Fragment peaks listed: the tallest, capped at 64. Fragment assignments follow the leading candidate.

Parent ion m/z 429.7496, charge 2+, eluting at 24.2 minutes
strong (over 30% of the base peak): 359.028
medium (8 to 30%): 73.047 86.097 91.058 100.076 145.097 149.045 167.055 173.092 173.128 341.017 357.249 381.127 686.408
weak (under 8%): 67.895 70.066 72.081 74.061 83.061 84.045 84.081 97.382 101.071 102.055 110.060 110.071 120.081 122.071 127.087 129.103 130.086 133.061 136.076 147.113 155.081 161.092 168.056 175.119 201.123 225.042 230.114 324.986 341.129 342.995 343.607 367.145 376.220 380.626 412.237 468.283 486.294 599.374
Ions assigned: 147.113 (y1), 357.249 (y3), 486.294 (y4), 599.374 (y5), 686.408 (y6), 173.092 (b2), 129.103 (y1-H2O), 130.086 (y1-NH3), 468.283 (y4-H2O), 155.081 (b2-H2O), 145.097 (a2), 70.066 (P immonium), 74.061 (T immonium), 84.045 (E-H2O immonium), 84.081 (K-NH3 immonium), 86.097 (L/I immonium), 102.055 (E immonium)
Top candidate: ATSIEPLK - 99%
Mods: none
Chemical formula: C38H67N9O13
Theoretical neutral mass: 857.4858 Da
Explained intensity: 27%
Bonds covered: 5 of 7
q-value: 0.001

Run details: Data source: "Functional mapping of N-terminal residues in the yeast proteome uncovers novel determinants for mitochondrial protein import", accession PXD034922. The biological source of the sample is Saccharomyces cerevisiae. Conditions of this sample: strain: BY4741; material: cells; genotype: NAT3-protein A tagged; treatment: bait Nat3p (NatB); extract: IgG affinity purification of translating ribosomes (sel-TRAP). Digestion of the proteins employed trypsin. Acquisition: HCD on Q Exactive.